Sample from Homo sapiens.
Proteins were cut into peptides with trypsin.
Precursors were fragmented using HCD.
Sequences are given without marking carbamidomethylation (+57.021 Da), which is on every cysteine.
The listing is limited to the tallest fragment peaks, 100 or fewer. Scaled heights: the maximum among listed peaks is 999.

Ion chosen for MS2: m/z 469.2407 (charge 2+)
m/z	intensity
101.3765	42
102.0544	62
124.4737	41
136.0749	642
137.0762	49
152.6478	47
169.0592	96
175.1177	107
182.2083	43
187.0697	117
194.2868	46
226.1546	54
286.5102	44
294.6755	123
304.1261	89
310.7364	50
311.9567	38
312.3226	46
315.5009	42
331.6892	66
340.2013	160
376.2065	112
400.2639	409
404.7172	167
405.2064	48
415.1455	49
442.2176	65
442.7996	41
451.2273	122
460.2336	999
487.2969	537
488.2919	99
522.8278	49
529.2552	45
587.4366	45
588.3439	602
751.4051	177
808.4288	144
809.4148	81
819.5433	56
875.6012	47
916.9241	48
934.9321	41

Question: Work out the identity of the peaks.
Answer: 175.1177 = y1 +R, 400.2639 = y3 +PK, 487.2969 = y4 +S, 588.3439 = y5 +T, 294.6755 = y5²⁺, 751.4051 = y6 +Y, 376.2065 = y6²⁺, 808.4288 = y7 +G, 404.7172 = y7²⁺, 187.0697 = b2 +EG, 169.0592 = b2-H2O, 102.0544 = a1, 460.2336 = p-H2O²⁺, 226.1546 = int PK, 136.0749 = imm(Y), 137.0762 = imm(Y) isotope

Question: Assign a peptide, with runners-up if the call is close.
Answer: EGYTSPKR
Estimated confidence: 99%

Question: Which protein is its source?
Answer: Prolyl endopeptidase (PREP, P48147), residues 540 to 547.

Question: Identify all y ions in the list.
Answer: y1, y3, y4, y5, y6 and y7.

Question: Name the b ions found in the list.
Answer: b2.